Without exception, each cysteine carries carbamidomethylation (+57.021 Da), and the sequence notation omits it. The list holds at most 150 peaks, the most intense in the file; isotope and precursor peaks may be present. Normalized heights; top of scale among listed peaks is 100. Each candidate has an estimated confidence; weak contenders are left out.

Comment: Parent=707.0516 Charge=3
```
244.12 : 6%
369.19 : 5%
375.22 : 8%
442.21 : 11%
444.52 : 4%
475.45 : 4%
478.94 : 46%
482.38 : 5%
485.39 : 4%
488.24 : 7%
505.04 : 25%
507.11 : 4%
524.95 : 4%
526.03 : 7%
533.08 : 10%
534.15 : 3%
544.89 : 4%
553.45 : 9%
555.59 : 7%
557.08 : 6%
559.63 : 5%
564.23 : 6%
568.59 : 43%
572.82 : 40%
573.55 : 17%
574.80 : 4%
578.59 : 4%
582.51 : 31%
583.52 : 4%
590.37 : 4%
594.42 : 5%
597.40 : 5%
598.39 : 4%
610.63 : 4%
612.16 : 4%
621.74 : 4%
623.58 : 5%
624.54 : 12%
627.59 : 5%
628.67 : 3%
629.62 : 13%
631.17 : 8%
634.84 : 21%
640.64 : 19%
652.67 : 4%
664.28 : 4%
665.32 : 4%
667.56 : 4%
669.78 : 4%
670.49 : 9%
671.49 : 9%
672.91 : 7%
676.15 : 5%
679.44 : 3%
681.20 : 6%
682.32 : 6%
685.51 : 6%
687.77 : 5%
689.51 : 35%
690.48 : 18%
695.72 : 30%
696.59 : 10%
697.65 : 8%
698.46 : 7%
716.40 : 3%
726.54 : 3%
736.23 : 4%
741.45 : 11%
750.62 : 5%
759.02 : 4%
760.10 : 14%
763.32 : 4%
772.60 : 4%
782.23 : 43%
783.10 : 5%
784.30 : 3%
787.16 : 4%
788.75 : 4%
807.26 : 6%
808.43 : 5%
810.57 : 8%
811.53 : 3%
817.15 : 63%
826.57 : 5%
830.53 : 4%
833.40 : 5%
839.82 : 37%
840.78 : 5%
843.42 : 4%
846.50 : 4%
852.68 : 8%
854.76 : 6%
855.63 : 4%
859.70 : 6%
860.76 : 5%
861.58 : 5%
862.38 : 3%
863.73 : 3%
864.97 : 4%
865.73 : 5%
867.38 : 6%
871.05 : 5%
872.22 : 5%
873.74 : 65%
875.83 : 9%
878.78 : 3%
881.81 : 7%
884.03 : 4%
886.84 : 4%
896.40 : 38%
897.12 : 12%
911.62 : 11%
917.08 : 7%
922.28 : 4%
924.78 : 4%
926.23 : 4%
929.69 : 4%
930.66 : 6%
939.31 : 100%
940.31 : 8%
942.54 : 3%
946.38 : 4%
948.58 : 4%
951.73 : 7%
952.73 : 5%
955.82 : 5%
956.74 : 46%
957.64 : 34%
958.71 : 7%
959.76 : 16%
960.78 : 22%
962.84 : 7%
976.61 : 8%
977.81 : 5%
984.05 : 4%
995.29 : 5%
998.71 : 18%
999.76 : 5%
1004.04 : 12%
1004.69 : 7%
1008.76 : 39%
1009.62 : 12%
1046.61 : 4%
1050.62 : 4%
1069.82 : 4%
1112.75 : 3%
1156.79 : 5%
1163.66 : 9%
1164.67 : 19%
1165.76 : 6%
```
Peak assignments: y_3 369.19, y_5 597.40, y_8 956.74, y_8^2 478.94, y_13^2 782.23, y_14^2 839.82, y_15^2 896.40, y_16^3 640.64, b_4 442.21, b_9^2 533.08, b_10 1163.66, b_10^2 582.51, b_15^2 875.83, b_10-18^2 573.55, y_8 iso1 957.64
First choice: LSQIDPER[Label:13C(6)15N(4)]DVPYVLDTIK[Label:13C(6)15N(2)]
Chance of being right: 0.99
Modified residues: a heavy SILAC label on R8 and a heavy SILAC label on K18; Formula: C82[13C]12H153N17[15N]6O31; Cleavages seen: 8 of 17; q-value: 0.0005; Observed mass: 2118.133 Da; Order not shown by the fragments: L1-S2, P6-D9, P11-V13, L14-D15, T16-K18

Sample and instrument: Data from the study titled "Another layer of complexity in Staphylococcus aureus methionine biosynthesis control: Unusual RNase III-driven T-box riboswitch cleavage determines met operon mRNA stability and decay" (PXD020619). This sample is of Staphylococcus aureus subsp. aureus str. Newman origin. Digestion was done with trypsin. The fragments were produced by CID. Fragment m/z values are accurate only to about 0.5.